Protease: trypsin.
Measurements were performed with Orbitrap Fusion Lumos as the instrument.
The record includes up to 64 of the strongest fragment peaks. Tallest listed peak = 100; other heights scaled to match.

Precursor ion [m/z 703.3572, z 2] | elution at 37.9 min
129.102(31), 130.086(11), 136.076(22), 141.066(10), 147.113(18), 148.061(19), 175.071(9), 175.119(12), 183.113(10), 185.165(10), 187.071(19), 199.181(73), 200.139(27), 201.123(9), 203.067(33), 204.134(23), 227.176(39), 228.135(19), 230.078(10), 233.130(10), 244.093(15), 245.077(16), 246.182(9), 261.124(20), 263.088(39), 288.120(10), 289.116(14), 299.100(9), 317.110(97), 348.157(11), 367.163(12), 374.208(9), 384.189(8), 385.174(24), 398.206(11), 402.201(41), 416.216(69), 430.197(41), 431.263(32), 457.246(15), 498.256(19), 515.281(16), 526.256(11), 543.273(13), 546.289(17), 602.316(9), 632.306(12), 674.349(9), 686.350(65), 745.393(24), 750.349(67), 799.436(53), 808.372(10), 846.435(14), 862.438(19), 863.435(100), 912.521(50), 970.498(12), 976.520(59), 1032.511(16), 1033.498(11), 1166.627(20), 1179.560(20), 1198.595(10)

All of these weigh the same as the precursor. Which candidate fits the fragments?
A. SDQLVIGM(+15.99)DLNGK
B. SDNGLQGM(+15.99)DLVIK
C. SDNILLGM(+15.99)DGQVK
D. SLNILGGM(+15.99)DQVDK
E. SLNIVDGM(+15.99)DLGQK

C, sequence SDNILLGM(+15.99)DGQVK. The counts of b and y ions that match are 9 for A, 4 for B, 12 for C, 2 for D and 2 for E.

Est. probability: 99%
Assignments:
- 129.102: y1-H2O
- 130.086: y1-NH3
- 147.113: y1
- 175.071: a2
- 203.067: b2
- 246.182: y2
- 289.116: a3
- 299.100: b3-H2O
- 317.110: b3
- 367.163: y7-NH3++
- 402.201: a4
- 430.197: b4
- 431.263: y4
- 515.281: a5
- 526.256: b5-NH3
- 543.273: b5
- 546.289: y5
- 602.316: y11++
- 686.350: y7-CH4SO
- 750.349: y7
- 799.436: y8-CH4SO
- 863.435: y8
- 912.521: y9-CH4SO
- 976.520: y9